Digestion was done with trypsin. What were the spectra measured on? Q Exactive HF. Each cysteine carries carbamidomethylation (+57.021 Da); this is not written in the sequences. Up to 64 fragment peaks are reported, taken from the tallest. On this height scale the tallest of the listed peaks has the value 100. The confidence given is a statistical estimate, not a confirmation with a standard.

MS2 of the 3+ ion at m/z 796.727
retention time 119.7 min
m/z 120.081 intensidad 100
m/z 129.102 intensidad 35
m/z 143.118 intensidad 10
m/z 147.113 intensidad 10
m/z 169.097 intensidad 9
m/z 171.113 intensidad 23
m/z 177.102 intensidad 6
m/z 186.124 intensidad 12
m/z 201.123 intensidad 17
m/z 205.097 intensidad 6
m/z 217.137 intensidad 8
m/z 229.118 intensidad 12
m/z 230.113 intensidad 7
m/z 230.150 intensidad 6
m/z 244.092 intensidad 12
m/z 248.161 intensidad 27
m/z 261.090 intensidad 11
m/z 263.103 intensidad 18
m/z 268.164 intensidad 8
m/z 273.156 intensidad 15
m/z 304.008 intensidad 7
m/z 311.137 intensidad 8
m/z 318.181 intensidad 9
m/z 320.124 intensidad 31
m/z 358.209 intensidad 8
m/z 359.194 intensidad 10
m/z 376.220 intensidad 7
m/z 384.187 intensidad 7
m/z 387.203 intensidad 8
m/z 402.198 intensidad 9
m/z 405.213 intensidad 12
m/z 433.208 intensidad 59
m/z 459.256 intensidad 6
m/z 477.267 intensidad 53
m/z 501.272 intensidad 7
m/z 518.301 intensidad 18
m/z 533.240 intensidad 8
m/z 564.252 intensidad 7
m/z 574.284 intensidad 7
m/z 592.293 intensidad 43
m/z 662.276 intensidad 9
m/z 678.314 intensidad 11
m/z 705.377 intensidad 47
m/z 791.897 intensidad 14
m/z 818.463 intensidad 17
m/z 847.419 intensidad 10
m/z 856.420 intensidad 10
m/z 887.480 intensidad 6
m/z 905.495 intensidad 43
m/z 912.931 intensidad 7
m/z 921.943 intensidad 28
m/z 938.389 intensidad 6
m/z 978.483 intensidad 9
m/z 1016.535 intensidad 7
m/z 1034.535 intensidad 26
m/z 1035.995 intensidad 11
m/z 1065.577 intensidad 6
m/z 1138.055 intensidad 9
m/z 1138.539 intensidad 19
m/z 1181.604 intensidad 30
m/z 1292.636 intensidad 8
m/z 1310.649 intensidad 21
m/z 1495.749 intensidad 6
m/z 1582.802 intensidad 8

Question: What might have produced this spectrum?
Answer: {"LGFDIMESGKEFESLLDTQTK": 0.99}

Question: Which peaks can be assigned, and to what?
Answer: 120.081 is immonium F; 129.102 is y1-H2O; 143.118 is a2; 147.113 is y1; 171.113 is b2; 177.102 is int. GF-CO; 186.124 is int. GK; 201.123 is int. SL; 205.097 is int. GF; 229.118 is int. DI; 230.113 is int. TQ; 230.150 is y2-H2O; 248.161 is y2; 261.090 is int. ME; 263.103 is int. FD; 273.156 is int. SGK; 318.181 is b3; 320.124 is int. GFD; 358.209 is y3-H2O; 359.194 is y3-NH3; 376.220 is y3; 402.198 is int. ESGK; 405.213 is a4; 433.208 is b4; 459.256 is y4-H2O; 477.267 is y4; 574.284 is y5-H2O; 592.293 is y5; 705.377 is y6; 791.897 is y14²⁺; 818.463 is y7; 847.419 is y15-H2O²⁺; 856.420 is y15²⁺; 887.480 is y8-H2O; 905.495 is y8; 912.931 is y16-H2O²⁺; 921.943 is y16²⁺; 978.483 is y17²⁺; 1016.535 is y9-H2O; 1034.535 is y9; 1035.995 is y18²⁺; 1138.055 is y20²⁺; 1181.604 is y10; 1292.636 is y11-H2O; 1310.649 is y11; 1495.749 is y13; 1582.802 is y14

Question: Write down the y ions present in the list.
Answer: y1, y2, y3, y4, y5, y6, y7, y8, y9, y10, y11, y13, y14, y15, y16, y17, y18 and y20.

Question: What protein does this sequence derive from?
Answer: ATP/GTP binding protein (HCBAA847_0053, A0AAI8MKK7), residues 436 to 456.

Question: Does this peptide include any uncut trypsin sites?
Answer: 1, located after K10.

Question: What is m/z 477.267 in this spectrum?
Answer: The ion y4 gives the peak at m/z 477.267; it corresponds to the last 4 residues (TQTK), charge 1+.